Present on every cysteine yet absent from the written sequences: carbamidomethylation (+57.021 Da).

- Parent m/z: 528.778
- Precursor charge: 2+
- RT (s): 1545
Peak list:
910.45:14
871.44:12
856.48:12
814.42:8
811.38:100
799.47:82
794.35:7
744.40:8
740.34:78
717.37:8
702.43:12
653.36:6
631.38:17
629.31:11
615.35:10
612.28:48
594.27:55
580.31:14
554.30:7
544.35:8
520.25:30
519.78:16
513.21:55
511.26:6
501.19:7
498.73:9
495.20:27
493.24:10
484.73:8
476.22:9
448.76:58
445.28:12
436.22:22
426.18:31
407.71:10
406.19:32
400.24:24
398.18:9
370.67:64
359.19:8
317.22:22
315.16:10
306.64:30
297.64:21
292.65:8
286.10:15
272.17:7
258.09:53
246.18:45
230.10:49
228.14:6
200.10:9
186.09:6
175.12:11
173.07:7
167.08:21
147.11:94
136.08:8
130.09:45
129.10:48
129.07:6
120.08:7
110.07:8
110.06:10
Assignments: {"y(1) +K": 147.11, "y(2) +V": 246.18, "y(3) +A": 317.22, "b(6)": 740.34, "b(6) 2+": 370.67, "b(7) +A": 811.38, "b(7) 2+": 406.19, "b(8) +V": 910.45, "y(1)-H2O": 129.10, "y(1)-NH3": 130.09, "H immonium": 110.07}
First choice: LHSLCEAVK
Estimated confidence: 75%
Alternatives: nothing close
Precursor neutral mass: 1055.541 Da

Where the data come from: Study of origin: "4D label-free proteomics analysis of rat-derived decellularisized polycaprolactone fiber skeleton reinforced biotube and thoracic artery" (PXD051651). Sample species: Rattus norvegicus. Conditions of this sample: material: decellularized polycaprolactone fiber reinforced biotube. Protease used: trypsin. Run on Orbitrap Fusion, fragmented with HCD.